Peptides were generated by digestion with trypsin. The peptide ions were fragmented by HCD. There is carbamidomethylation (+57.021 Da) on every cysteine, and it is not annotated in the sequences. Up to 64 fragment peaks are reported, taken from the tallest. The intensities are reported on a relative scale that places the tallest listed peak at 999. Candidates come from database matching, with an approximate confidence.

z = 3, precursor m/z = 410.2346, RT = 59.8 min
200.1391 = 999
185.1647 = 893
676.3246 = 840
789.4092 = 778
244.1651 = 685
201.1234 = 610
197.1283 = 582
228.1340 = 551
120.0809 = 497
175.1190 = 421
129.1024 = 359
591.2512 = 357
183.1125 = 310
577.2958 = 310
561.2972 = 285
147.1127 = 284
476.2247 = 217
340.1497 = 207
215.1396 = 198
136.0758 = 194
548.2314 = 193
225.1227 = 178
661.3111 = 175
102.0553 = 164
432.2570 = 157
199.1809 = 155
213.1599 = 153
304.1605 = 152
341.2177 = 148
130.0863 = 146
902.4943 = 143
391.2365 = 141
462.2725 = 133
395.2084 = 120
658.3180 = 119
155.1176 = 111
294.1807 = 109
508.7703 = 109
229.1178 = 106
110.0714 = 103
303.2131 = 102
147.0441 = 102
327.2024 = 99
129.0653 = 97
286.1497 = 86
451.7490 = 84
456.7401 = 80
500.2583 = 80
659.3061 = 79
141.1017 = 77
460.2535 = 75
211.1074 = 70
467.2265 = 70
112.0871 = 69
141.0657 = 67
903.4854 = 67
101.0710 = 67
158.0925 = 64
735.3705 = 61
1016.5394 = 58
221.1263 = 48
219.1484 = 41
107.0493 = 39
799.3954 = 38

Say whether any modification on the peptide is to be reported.
No.

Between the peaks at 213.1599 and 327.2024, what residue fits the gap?
A gap of 114.0425 fits asparagine (N), residue mass 114.0429.

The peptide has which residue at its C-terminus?
Residue: lysine (K).

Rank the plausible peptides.
VINLIDEERK (high)

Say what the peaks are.
* 102.0553 = imm(E)
* 112.0871 = imm(R-NH3)
* 129.1024 = y1-H2O
* 130.0863 = y1-NH3
* 147.1127 = y1
* 185.1647 = a2
* 213.1599 = b2
* 303.2131 = y2
* 327.2024 = b3
* 341.2177 = int INL
* 395.2084 = y6^2+
* 432.2570 = y3
* 451.7490 = y7^2+
* 500.2583 = y8-NH3^2+
* 508.7703 = y8^2+
* 561.2972 = y4
* 658.3180 = y5-H2O
* 676.3246 = y5
* 789.4092 = y6
* 902.4943 = y7
* 1016.5394 = y8

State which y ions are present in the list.
y1, y2, y3, y4, y5, y6, y7 and y8.

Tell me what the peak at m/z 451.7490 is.
m/z 451.7490: y7^2+, the last 7 residues (LIDEERK), charge 2+.

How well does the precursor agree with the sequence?
The computed m/z is 410.2347; the error is therefore -0.3 ppm.